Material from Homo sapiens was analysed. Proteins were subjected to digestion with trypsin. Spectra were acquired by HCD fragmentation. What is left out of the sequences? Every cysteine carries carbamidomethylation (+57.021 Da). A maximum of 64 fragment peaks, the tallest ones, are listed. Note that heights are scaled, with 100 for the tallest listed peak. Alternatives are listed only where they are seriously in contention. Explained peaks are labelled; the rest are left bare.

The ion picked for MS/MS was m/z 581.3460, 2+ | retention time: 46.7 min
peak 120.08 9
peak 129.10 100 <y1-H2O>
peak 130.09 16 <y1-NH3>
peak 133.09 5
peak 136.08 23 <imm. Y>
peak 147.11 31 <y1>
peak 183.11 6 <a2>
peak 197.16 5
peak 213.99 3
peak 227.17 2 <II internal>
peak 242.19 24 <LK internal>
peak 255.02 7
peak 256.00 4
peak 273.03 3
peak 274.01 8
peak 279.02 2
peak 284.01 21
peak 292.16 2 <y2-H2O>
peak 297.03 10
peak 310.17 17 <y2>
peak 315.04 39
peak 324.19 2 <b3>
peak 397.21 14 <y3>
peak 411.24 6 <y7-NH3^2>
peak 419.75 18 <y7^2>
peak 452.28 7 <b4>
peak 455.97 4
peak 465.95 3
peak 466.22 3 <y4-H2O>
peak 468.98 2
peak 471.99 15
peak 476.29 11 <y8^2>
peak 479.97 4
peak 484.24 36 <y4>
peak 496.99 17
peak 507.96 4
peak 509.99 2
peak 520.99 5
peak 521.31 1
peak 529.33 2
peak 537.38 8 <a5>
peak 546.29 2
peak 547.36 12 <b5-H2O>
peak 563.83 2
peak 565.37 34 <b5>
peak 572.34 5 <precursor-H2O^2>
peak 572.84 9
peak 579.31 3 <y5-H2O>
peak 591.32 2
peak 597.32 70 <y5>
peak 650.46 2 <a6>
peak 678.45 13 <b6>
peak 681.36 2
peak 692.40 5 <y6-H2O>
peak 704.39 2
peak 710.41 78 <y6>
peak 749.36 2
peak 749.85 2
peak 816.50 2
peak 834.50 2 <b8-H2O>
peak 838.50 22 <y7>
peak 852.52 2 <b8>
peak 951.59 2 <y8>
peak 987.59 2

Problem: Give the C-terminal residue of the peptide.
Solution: Residue: lysine (K).

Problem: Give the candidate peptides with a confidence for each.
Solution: (-17.03)-QVLKIISSYK 0.99

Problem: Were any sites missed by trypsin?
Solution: n = 1; after K4.

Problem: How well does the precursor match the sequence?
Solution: The m/z calculates to 581.3475, so the error is -2.6 ppm.

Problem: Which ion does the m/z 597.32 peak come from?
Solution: The ion at m/z 597.32 is y5, corresponding to the last 5 residues (ISSYK), charge 1+.